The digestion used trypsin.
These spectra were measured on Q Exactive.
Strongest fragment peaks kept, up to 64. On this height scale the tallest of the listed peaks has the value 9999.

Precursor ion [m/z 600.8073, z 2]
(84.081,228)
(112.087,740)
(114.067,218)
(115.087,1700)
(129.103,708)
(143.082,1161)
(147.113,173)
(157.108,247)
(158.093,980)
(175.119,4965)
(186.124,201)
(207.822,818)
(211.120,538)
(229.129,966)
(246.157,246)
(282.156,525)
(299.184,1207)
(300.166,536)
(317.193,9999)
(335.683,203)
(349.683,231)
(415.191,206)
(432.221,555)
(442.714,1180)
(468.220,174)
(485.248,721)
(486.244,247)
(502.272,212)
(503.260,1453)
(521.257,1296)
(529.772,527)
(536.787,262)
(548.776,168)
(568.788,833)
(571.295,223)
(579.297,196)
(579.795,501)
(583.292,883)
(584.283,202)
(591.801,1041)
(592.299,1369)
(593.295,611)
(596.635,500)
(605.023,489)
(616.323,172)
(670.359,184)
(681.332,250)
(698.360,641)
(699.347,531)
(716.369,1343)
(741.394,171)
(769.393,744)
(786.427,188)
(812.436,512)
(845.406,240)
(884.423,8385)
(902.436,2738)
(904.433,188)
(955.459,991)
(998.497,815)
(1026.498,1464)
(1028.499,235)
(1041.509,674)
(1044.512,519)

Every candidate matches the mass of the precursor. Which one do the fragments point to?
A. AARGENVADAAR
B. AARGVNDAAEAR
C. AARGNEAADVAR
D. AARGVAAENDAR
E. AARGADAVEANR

AARGENVADAAR, option A. The matched b and y ions number 19 for A, 9 for B, 9 for C, 9 for D and 7 for E.

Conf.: confident, 99%
Annotation: 112.087 R-NH3 immonium, 115.087 a2, 143.082 b2, 157.108 y1-H2O, 158.093 y1-NH3, 175.119 y1, 229.129 y2-NH3, 246.157 y2, 282.156 b3-NH3, 299.184 b3, 300.166 y3-NH3, 317.193 y3, 349.683 b7++, 415.191 y4-NH3, 432.221 y4, 442.714 b9++, 468.220 b5-NH3, 485.248 b5, 503.260 y5, 521.257 y10-NH3++, 529.772 y10++, 591.801 p-H2O++, 592.299 p-NH3++, 681.332 b7-NH3, 698.360 b7, 699.347 y7-NH3, 716.369 y7, 769.393 b8, 845.406 y8, 884.423 b9, 902.436 y9, 955.459 b10, 998.497 a11, 1026.498 b11, 1041.509 y10-NH3